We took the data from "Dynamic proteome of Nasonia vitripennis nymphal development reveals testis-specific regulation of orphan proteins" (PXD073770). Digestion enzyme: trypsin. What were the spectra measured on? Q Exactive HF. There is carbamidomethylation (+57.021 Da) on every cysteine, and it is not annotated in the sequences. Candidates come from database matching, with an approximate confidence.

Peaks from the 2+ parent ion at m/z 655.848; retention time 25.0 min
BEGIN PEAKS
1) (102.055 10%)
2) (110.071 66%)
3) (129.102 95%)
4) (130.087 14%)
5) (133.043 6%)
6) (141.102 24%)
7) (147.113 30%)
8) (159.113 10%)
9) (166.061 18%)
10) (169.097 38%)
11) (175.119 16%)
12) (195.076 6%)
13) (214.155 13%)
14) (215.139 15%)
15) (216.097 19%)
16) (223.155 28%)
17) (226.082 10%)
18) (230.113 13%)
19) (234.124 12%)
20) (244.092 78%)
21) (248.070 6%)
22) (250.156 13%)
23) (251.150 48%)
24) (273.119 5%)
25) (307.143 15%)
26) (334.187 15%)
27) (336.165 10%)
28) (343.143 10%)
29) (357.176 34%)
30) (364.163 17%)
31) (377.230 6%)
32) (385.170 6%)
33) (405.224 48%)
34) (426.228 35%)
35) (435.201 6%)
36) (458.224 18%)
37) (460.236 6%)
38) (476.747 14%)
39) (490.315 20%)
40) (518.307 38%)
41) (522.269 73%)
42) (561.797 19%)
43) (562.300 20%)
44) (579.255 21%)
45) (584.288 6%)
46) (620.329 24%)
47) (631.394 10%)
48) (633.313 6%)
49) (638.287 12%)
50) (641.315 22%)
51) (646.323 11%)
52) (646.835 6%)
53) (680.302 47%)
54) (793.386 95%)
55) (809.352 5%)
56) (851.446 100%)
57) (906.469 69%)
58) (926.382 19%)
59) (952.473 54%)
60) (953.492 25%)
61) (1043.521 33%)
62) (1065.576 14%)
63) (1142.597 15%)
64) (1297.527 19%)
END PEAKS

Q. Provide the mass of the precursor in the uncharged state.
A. By the relation M = (m/z − 1.00728) × 2, M is 1309.681 Da.

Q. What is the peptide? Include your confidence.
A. APVHIITGSAGCK (firm, 99%)

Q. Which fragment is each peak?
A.
110.071 H immonium
129.102 y1-H2O
130.087 y1-NH3
133.043 C(cam) immonium
141.102 a2
147.113 y1
169.097 b2
215.139 internal-IT
216.097 internal-GSA
223.155 internal-HI-CO
250.156 b3-H2O
251.150 internal-HI
273.119 internal-GSAG
307.143 y2
334.187 internal-PVH
364.163 y3
377.230 a4
405.224 b4
435.201 y4
490.315 a5
518.307 b5
522.269 y10++
579.255 y6
620.329 y12++
631.394 b6
646.835 p-H2O++
680.302 y7
793.386 y8
906.469 y9
1043.521 y10
1142.597 y11

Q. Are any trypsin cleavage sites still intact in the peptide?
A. No missed sites.

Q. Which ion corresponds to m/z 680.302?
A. m/z 680.302 is assigned as y7, that is, the last 7 residues (TGSAGCK), charge 1+.